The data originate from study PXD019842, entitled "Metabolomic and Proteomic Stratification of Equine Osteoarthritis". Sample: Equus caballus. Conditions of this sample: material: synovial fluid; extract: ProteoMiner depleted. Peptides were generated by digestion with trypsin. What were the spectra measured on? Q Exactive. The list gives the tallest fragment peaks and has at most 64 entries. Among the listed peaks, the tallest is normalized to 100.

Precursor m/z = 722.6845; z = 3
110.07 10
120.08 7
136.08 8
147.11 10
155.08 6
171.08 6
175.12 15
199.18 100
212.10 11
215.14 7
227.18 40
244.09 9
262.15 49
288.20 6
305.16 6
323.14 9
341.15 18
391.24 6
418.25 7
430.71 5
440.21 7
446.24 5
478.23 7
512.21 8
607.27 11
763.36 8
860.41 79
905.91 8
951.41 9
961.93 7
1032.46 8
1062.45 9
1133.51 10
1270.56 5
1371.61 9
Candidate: IIEPNEVTHTGDPGVETDSR - almost certain
Modifications: none | Precursor error: +3.7 ppm | Order taken from the database: P4-V7, G11-D12, G14-V15, T17-D18
Peaks accounted for: 110.07 [imm H]; 155.08 [internal PG]; 175.12 [y1]; 199.18 [a2]; 212.10 [internal PN]; 227.18 [b2]; 244.09 [internal NE]; 262.15 [y2]; 323.14 [internal EPN-H2O]; 341.15 [internal EPN]; 430.71 [y8²⁺]; 440.21 [internal PNEV]; 478.23 [y4]; 607.27 [y5]; 763.36 [y7]; 860.41 [y8]; 905.91 [y17²⁺]; 961.93 [y18-NH3²⁺]; 1032.46 [y10]; 1133.51 [y11]; 1270.56 [y12]; 1371.61 [y13]